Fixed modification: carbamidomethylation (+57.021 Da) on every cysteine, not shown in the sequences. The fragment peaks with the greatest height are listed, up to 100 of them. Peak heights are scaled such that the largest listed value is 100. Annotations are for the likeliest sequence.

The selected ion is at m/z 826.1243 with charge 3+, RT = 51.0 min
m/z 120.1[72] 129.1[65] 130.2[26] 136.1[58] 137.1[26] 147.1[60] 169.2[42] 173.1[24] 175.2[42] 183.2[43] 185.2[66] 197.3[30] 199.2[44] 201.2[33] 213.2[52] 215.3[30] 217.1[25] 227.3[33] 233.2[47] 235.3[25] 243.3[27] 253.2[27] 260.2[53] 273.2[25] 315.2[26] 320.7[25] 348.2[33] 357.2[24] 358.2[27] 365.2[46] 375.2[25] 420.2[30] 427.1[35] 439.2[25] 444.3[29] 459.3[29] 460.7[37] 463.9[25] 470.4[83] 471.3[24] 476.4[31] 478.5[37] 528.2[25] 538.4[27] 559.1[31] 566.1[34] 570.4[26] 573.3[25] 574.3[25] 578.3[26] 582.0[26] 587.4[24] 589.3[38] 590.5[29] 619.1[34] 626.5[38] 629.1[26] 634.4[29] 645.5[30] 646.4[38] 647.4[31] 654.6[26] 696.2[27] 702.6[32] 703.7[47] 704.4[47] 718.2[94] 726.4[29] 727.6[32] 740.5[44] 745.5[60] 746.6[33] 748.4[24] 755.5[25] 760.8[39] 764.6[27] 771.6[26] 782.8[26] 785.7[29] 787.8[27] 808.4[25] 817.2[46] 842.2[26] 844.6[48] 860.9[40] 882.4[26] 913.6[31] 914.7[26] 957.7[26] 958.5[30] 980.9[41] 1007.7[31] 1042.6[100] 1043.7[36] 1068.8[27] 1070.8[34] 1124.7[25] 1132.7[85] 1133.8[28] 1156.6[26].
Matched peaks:
147.1: y1 +K
348.2: y4 +GSG
476.4: y5 +Q
589.3: y6 +L
646.4: y7 +G
745.5: y8 +V
844.6: y9 +V
957.7: y10 +L
1070.8: y11 +I
718.2: y15^2
357.2: b6^2
913.6: b8 +SI
1042.6: b9 +E
570.4: b10^2 +P
619.1: b11^2 +P
654.6: b12^2 +A
760.8: b14^2 +VI
817.2: b15^2 +L
129.1: y1-H2O
273.2: y3-H2O
459.3: y5-NH3
645.5: b12-H2O^2
120.1: F immonium
746.6: y8 13C
1043.7: b9 13C
Top hit: NHSLNFSIEPPAVILVVGLQGSGK
ID confidence: 99%
Next best: none close
Modifications: none | Calculated monoisotopic mass: 2475.3486 Da | Precursor error: +1.0 ppm | Bond coverage: 15 of 23 | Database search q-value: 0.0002 | Source protein: Signal recognition particle protein (ffh, P57473) | Residues: 90-113 | Neutral mass: 2475.351 Da

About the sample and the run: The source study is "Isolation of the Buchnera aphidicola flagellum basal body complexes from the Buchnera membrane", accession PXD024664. Organism of origin: Buchnera aphidicola str. APS (Acyrthosiphon pisum). Sample details: strain: APS (symbiont of Acyrthosiphon pisum); material: Buchnera cells isolated from pea aphids; host: Acyrthosiphon pisum line LSR1, 4th instar. Peptides were produced with trypsin as the protease. Data were collected on Orbitrap Fusion. The fragment scans are low resolution (about ±0.5 m/z).